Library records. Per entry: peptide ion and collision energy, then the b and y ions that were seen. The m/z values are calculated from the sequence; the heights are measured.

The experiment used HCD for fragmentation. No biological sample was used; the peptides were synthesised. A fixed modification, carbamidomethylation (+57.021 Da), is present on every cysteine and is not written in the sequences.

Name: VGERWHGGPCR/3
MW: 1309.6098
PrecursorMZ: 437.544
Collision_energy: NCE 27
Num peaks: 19
157.097 2 b2
175.119 3 y1
216.605 3 y3++
273.626 1 y5++
342.156 5 y6++
383.193 14 b6++
411.704 3 b7++
432.202 10 y3
440.215 7 b8++
442.241 3 b4
489.224 10 y4
513.246 6 y8++
546.245 39 y5
568.756 2 b10++
577.767 13 y9++
606.278 100 y10++
628.320 2 b5
683.304 1 y6
765.379 1 b6

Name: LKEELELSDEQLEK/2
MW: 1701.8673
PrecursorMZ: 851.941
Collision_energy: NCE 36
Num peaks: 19
147.113 43 y1
242.186 71 b2
276.155 40 y2
371.229 60 b3
389.239 42 y3
500.271 50 b4
517.298 21 y4
646.341 56 y5
742.398 11 b6
761.368 19 y6
795.399 36 y13++
848.400 100 y7
961.484 84 y8
1057.541 14 b9
1090.526 83 y9
1203.610 59 y10
1314.642 19 b11
1332.653 53 y11
1461.696 51 y12

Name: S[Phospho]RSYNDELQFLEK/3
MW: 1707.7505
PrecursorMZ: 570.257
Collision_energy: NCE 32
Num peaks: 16
147.113 39 y1
276.155 39 y2
332.687 4 y5++
389.239 55 y3
402.140 15 b6++
411.139 6 b3
536.308 91 y4
660.766 6 b10++
664.366 100 y5
688.245 44 b5
777.451 94 y6
803.272 59 b6
906.493 18 y7
932.315 91 b7
1021.520 10 y8
1045.399 11 b8

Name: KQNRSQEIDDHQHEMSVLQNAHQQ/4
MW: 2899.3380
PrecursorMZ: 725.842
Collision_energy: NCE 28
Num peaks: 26
147.076 13 y1
275.135 10 y2
412.194 22 y3
419.712 8 y7++
483.231 8 y4
492.765 6 b8++
539.589 19 b13+++
582.603 59 b14+++
597.274 30 y5
607.792 12 b10++
626.283 35 b15+++
655.294 43 b16+++
676.321 13 b11++
688.317 17 b17+++
725.333 100 y6
740.350 26 b12++
768.698 8 b19+++
808.880 11 b13++
838.417 27 y7
873.401 10 b14++
882.069 9 y22+++
918.764 8 b23+++
924.755 7 y23+++
982.437 10 b16++
1031.972 25 b17++
1088.514 10 b18++

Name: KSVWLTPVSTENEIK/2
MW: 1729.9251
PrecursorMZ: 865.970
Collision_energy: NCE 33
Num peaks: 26
147.113 11 y1
216.134 5 b2
260.197 12 y2
315.203 13 b3
389.239 2 y3
456.271 3 b8++
501.282 13 b4
503.282 13 y4
614.366 17 b5
632.325 6 y5
715.414 22 b6
733.373 8 y6
736.375 4 b13++
820.405 17 y7
911.535 6 b8
919.473 3 y8
1016.526 100 y9
1117.573 58 y10
1228.657 2 b11
1230.658 33 y11
1342.700 3 b12
1416.737 21 y12
1471.743 7 b13
1515.805 4 y13
1584.827 3 b14
1602.837 7 y14

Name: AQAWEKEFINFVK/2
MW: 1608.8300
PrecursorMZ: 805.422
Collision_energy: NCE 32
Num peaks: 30
147.113 35 y1
200.103 100 b2
246.181 30 y2
271.140 78 b3
393.250 17 y3
457.219 12 b4
495.738 2 b8++
507.293 31 y4
512.795 5 y8++
552.280 1 b9++
577.316 2 y9++
586.262 16 b5
609.301 9 b10++
620.377 15 y5
670.356 26 y10++
682.835 8 b11++
705.874 44 y11++
714.357 2 b6
767.445 21 y6
769.904 10 y12++
843.400 15 b7
896.488 37 y7
990.468 22 b8
1024.583 55 y8
1103.552 13 b9
1153.625 44 y9
1217.595 19 b10
1339.704 24 y10
1364.663 6 b11
1410.742 23 y11

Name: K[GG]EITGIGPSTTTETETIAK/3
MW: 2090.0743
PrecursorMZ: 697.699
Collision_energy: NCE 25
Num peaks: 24
147.113 16 y1
218.150 18 y2
331.234 9 y3
372.188 16 b2
407.227 6 b7++
432.282 10 y4
455.753 10 b8++
485.272 26 b3
547.782 5 y10++
561.324 7 y5
586.320 17 b4
639.825 57 y12++
643.341 35 b5
662.372 36 y6
668.336 43 y13++
756.425 100 b6
791.415 53 y7
813.446 90 b7
892.462 91 y8
993.510 65 y9
1094.558 29 y10
1098.579 11 b10
1181.590 29 y11
1278.642 9 y12

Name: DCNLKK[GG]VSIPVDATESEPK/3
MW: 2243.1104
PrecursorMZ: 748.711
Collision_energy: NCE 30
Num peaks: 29
147.113 3 y1
187.108 1 y3++
244.166 23 y2
276.065 24 b2
373.208 1 y3
390.108 16 b3
437.216 2 b6++
460.240 8 y4
486.750 3 b7++
503.192 11 b4
530.266 6 b8++
536.761 67 y10++
586.808 5 b9++
589.283 6 y5
593.304 2 y11++
631.287 3 b5
684.869 2 b11++
690.330 8 y6
761.368 15 y7
871.470 2 y15++
873.425 6 b6
876.395 50 y8
972.493 9 b7
975.463 19 y9
1059.525 9 b8
1072.516 100 y10
1172.609 19 b9
1185.600 2 y11
1272.632 4 y12

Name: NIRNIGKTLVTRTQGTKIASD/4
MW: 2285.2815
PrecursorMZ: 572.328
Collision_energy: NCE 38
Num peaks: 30
134.045 67 y1
221.077 86 y2
228.134 22 b2
249.643 4 b4++
292.114 12 y3
384.235 27 b3
398.743 6 b7++
405.198 6 y4
449.267 55 b8++
498.278 82 b4
505.809 12 b9++
533.293 11 y5
585.339 26 b16+++
589.312 26 y11++
611.362 40 b5
628.038 5 b17+++
638.846 65 y12++
665.732 10 b18+++
668.384 100 b6
683.917 10 b12++
689.411 9 b19+++
695.388 28 y13++
745.912 24 y14++
796.479 80 b7
798.471 9 b14++
826.981 10 b15++
877.505 15 b16++
941.553 21 b17++
1086.627 18 y20++
1177.617 5 y11

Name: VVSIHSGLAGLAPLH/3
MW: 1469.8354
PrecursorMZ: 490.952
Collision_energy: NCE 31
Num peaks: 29
156.077 100 y1
183.610 2 y3++
199.144 22 b2
219.129 2 y4++
269.161 11 y2
275.671 3 y5++
286.176 2 b3
340.690 1 b7++
366.214 77 y3
437.251 44 y4
536.319 3 b5
536.799 31 y11++
550.335 6 y5
553.322 3 b12++
593.341 3 y12++
607.356 20 y6
623.351 1 b6
636.857 29 y13++
678.393 11 y7
680.373 6 b7
686.391 10 y14++
791.477 2 y8
793.457 9 b8
848.499 7 y9
864.494 2 b9
921.515 10 b10
935.531 12 y10
1034.599 1 b11
1072.590 2 y11

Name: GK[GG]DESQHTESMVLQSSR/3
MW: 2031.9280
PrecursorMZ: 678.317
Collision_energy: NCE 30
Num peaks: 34
175.119 4 y1
262.151 4 y2
295.666 3 y5++
300.167 17 b2
345.201 1 y6++
349.183 16 y3
415.194 6 b3
448.696 6 b7++
477.242 32 y4
499.220 5 b8++
544.236 2 b4
563.742 8 b9++
590.326 55 y5
607.258 9 b10++
631.268 2 b5
637.812 21 y11++
672.778 11 b11++
689.394 32 y6
701.841 3 y12++
722.312 10 b12++
745.357 13 y13++
759.327 4 b6
778.854 2 b13++
809.878 18 y14++
820.435 15 y7
842.883 1 b14++
867.392 100 y15++
896.386 4 b7
907.467 33 y8
1036.509 22 y9
1126.476 2 b9
1137.557 22 y10
1274.616 4 y11
1344.548 2 b11

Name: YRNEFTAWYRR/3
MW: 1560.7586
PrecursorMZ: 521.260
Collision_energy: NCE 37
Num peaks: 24
166.114 1 y2++
175.119 76 y1
247.645 7 y3++
282.132 14 b4++
320.172 19 b2
331.220 5 y2
340.685 14 y4++
376.204 16 y5++
406.190 7 b6++
426.727 10 y6++
494.283 16 y3
500.262 35 y7++
534.749 2 b8++
563.257 100 b4
564.783 17 y8++
621.804 78 y9++
680.363 18 y4
694.331 13 b10++
710.326 39 b5
751.400 9 y5
811.373 23 b6
852.448 5 y6
882.410 31 b7
1068.490 10 b8

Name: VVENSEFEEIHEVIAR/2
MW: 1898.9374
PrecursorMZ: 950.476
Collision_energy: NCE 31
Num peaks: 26
175.119 25 y1
199.144 53 b2
246.156 21 y2
328.187 19 b3
359.240 34 y3
442.230 6 b4
458.309 40 y4
529.262 12 b5
587.351 48 y5
621.828 11 y10++
686.349 3 y11++
724.410 100 y6
729.865 17 y12++
786.886 24 y13++
837.494 54 y7
851.408 38 y14++
900.942 18 y15++
966.537 61 y8
1095.579 73 y9
1176.542 4 b10
1242.648 92 y10
1371.690 29 y11
1442.643 6 b12
1458.722 30 y12
1572.765 18 y13
1701.808 4 y14

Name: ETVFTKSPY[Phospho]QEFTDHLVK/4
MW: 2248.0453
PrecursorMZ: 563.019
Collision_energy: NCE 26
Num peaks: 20
147.113 17 y1
231.098 4 b2
248.666 2 y4++
430.237 3 y7++
486.222 35 y11+++
496.324 2 y4
515.232 11 y12+++
557.931 13 y13+++
591.613 71 y14+++
640.636 100 y15+++
673.659 26 y16+++
707.341 3 y17+++
712.399 15 y6
728.829 21 y11++
772.345 28 y12++
793.409 10 b7
836.393 9 y13++
859.467 5 y7
886.916 9 y14++
960.451 5 y15++